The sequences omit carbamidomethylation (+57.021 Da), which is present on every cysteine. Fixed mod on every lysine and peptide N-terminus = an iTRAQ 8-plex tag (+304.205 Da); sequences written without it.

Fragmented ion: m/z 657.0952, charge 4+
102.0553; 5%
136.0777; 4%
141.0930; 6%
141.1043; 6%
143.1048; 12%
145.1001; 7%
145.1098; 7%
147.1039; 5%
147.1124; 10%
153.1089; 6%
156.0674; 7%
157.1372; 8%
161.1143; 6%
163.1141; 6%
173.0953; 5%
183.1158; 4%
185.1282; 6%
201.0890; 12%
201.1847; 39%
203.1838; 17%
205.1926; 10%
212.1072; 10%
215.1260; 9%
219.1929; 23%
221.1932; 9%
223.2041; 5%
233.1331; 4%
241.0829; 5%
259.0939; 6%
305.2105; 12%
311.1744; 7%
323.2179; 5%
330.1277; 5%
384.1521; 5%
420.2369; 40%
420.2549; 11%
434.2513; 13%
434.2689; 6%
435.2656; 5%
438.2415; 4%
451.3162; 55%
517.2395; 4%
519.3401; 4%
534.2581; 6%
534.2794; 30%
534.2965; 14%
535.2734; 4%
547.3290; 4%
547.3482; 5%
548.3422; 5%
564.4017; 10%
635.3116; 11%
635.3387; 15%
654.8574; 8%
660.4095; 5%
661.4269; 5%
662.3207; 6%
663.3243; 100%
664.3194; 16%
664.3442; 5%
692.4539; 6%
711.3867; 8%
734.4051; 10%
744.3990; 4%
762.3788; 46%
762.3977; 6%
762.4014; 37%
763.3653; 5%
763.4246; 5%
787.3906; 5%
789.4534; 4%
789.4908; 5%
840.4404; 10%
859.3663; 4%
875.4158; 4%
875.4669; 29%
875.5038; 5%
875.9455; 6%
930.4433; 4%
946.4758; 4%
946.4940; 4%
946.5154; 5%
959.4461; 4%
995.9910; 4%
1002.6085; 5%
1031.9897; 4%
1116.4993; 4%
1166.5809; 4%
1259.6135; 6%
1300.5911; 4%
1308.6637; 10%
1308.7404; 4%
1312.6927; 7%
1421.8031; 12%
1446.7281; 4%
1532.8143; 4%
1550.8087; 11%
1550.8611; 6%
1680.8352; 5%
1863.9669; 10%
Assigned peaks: 663.3243 = b3 | 451.3162 = y1 | 420.2369 = b1 | 534.2794 = b2 | 875.4669 = b5 | 635.3387 = a3 | 305.2105 = intact tag | 1421.8031 = y10 | 1550.8087 = y11 | 1863.9669 = y14 | 564.4017 = y2 | 840.4404 = y12^2+ | 711.3867 = y10^2+ | 654.8574 = y9^2+ | 875.9455 = y13^2+ | 692.4539 = y4 | 762.3977 = b4 | 330.1277 = internal-AEE | 946.5154 = b6 | 102.0553 = immonium E | 995.9910 = b15^2+ | 1532.8143 = y11-H2O
Possible identities:
* N(+0.98)NEVLAEEISERDEGALK 0.95
PTMs: deamidation on N1 | Elemental formula: C97[13C]14H185N29[15N]2O41 | Calculated mass: 2624.3755 Da | Backbone bonds with an ion: 13 of 17 | Order not shown by the fragments: S10-E14

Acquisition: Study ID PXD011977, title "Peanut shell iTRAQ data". Sample from Arachis hypogaea. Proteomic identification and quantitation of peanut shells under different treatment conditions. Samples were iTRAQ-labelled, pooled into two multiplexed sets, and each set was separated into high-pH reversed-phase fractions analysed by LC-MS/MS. The sample was digested using trypsin. Acquisition instrument: TripleTOF 5600.